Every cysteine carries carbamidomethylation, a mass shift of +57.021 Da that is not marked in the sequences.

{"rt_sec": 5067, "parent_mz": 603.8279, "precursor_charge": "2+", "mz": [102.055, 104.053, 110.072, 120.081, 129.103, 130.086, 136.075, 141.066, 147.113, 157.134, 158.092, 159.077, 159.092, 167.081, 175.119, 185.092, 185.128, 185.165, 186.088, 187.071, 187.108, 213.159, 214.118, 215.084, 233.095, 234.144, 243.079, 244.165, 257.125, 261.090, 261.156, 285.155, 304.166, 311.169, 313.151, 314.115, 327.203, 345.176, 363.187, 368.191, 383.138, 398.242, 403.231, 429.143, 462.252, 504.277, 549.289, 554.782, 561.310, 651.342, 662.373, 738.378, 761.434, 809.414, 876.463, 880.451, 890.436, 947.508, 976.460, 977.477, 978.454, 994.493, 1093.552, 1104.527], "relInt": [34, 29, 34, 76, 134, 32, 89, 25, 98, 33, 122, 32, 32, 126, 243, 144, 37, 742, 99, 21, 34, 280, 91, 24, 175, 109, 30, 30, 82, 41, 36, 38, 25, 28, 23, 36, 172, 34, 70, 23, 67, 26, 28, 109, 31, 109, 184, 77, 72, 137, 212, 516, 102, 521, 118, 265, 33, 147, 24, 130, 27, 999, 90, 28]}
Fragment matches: 175.119 -> y1 | 809.414 -> y7 | 880.451 -> y8 | 994.493 -> y9 | 1093.552 -> y10 | 213.159 -> b2 | 327.203 -> b3 | 398.242 -> b4 | 158.092 -> y1-NH3 | 368.191 -> y6-NH3²⁺ | 185.165 -> a2 | 186.088 -> internal NA | 214.118 -> internal VN | 285.155 -> internal VNA | 102.055 -> imm E | 120.081 -> imm F
Peptide candidates: {"IVNAGSFTIER": "99%"}
Molecular formula: C53H87N15O17
Error: +0.7 ppm
Matched intensity: 50%
Cleavages seen: 5 of 10
Neutral mass: 1205.641 Da
Order not fixed by the main ion series: G5-E10

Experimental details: Digested with trypsin. For these measurements the instrument was Q Exactive.